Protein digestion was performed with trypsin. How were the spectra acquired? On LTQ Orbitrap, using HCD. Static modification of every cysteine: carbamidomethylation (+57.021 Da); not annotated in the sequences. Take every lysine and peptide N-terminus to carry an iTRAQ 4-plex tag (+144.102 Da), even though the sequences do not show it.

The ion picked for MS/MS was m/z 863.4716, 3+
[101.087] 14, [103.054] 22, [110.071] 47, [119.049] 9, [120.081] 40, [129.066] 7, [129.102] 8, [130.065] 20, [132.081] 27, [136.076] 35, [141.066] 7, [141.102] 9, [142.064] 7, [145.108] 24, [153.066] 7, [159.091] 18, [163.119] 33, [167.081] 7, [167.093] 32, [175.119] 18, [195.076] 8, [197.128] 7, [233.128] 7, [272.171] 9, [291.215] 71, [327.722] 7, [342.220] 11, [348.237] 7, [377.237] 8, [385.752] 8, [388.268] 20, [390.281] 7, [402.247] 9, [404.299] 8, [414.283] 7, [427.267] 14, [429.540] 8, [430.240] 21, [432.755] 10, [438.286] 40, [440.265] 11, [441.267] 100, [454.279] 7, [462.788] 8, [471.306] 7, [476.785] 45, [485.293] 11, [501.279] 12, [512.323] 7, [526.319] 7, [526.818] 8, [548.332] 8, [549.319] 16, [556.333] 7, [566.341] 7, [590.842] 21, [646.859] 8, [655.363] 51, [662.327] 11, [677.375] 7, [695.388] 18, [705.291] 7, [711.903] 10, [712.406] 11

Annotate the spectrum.
m/z 291.215: y1 +K
m/z 438.286: y2 +F
m/z 566.341: y3 +Q
m/z 695.388: y4 +E
m/z 377.237: b4(2+)
m/z 441.267: b5(2+) +Q
m/z 476.785: b6(2+) +A
m/z 526.319: b7(2+) +V
m/z 590.842: b8(2+) +E
m/z 655.363: b9(2+) +E
m/z 711.903: b10(2+) +L
m/z 548.332: y3-H2O
m/z 549.319: y3-NH3
m/z 677.375: y4-H2O
m/z 432.755: b5-NH3(2+)
m/z 110.071: H immonium
m/z 120.081: F immonium
m/z 526.818: b7(2+)+i
m/z 712.406: b10(2+)+i

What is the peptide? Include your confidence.
QKHAQAVEELTEQLEQFK [0.99]

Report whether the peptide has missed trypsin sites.
It contains 1, located after K2.

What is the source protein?
Myosin-11 (MYH11, P35749), residues 1199 to 1216.